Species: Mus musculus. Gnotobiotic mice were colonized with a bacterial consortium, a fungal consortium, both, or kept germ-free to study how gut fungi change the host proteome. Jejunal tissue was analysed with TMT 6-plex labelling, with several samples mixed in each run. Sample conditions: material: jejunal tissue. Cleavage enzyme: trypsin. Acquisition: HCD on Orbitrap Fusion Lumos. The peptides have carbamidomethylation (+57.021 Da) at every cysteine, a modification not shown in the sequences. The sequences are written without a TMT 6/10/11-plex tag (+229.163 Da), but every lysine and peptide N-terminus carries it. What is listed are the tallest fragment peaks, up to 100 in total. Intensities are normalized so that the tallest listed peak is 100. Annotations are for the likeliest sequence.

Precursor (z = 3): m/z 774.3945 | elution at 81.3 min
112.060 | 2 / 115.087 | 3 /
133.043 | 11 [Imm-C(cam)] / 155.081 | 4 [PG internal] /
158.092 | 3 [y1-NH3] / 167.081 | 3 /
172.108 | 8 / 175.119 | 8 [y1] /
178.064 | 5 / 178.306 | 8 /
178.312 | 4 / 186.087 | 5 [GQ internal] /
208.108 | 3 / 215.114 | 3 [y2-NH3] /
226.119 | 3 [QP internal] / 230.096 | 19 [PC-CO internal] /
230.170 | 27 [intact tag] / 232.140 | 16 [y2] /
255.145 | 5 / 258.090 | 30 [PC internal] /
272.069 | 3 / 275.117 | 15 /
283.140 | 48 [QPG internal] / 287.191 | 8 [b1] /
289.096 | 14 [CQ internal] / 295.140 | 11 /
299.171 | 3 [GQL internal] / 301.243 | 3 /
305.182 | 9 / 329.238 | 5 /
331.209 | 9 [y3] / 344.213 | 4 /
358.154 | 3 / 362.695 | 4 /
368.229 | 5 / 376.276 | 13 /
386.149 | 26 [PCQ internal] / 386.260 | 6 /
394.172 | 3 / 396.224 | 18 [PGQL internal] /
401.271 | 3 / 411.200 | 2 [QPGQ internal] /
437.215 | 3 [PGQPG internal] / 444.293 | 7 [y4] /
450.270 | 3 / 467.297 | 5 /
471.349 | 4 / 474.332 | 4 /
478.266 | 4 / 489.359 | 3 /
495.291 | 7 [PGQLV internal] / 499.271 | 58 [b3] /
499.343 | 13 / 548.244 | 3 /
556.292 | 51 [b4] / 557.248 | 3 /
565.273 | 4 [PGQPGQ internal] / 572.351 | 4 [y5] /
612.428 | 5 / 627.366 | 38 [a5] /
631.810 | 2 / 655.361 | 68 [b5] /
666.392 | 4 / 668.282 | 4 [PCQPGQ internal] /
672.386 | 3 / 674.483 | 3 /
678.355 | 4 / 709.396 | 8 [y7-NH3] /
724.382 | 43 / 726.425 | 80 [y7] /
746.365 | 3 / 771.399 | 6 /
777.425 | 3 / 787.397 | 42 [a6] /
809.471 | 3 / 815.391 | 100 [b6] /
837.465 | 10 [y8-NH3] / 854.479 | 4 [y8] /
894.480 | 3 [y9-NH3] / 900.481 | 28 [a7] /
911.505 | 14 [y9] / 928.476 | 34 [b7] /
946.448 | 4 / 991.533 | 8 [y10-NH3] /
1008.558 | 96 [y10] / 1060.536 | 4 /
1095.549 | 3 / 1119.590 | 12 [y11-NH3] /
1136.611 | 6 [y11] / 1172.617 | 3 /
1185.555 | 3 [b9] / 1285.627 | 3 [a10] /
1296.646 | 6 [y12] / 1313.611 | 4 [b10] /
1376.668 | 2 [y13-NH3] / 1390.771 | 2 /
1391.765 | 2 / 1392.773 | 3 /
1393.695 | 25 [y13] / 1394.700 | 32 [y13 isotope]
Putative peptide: GPDGVCIPCQPGQPGQLVGR (99%)
Modified residues: only the fixed ones; Error: -0.1 ppm; Organism: Mus musculus; Residues the ladder does not order: P2-D3, P14-G15